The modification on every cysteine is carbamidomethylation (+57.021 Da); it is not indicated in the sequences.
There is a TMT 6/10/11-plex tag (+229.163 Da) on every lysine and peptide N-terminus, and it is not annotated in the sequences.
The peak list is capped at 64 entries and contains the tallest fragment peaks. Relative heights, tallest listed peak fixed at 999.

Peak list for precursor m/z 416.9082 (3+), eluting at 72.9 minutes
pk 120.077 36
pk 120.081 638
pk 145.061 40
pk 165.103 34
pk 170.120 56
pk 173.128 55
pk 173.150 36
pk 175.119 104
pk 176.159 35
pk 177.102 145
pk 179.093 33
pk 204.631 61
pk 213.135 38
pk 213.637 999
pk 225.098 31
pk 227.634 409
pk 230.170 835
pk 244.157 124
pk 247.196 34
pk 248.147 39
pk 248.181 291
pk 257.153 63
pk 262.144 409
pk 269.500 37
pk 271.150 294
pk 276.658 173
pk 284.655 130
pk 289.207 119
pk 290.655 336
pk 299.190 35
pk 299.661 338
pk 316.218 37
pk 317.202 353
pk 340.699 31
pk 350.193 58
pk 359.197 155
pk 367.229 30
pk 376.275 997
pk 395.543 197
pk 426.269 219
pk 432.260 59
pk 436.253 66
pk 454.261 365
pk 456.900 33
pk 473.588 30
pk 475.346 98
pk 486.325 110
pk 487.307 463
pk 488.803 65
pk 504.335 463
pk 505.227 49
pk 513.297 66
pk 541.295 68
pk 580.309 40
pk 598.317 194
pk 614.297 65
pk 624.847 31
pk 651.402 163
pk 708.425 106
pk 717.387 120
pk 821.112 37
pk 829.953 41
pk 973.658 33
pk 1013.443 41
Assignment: SHSGFQK
Match probability: 0.99
Modifications: only the fixed ones
Calculated monoisotopic mass: 1247.7028 Da
Precursor mass error: -0.0 ppm
Intensity explained: 67%
Cleavages seen: 6 of 6
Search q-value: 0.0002
Protein match: Origin recognition complex subunit 3 (ORC3, Q9UBD5)
Organism: Homo sapiens
Measured neutral mass: 1247.703 Da
Fragment ions: 120.081 -> imm F | 145.061 -> int. SG | 225.098 -> int. HS | 227.634 -> b(2)^2+ | 230.170 -> tag ion | 244.157 -> y(2)-NH3^2+ | 262.144 -> b(3)-H2O^2+ | 271.150 -> b(3)^2+ | 289.207 -> a(1) | 290.655 -> b(4)-H2O^2+ | 299.661 -> b(4)^2+ | 317.202 -> b(1) | 376.275 -> y(1) | 426.269 -> a(2) | 436.253 -> b(2)-H2O | 454.261 -> b(2) | 486.325 -> y(2)-H2O | 487.307 -> y(2)-NH3 | 504.335 -> y(2) | 513.297 -> a(3) | 541.295 -> b(3) | 580.309 -> b(4)-H2O | 598.317 -> b(4) | 651.402 -> y(3) | 708.425 -> y(4)

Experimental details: Organism: Homo sapiens. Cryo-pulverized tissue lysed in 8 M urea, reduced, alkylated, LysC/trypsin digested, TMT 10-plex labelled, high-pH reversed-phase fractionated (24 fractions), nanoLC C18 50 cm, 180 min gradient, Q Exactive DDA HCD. Sample conditions: material: lung tissue; clinical group: never-smoker lung adenocarcinoma without EGFR or ALK alteration; extract: tryptic peptides, high-pH reversed-phase fraction, global proteome; fraction: 4. The digesting enzyme was trypsin. Spectra were acquired by HCD fragmentation; the instrument was Q Exactive.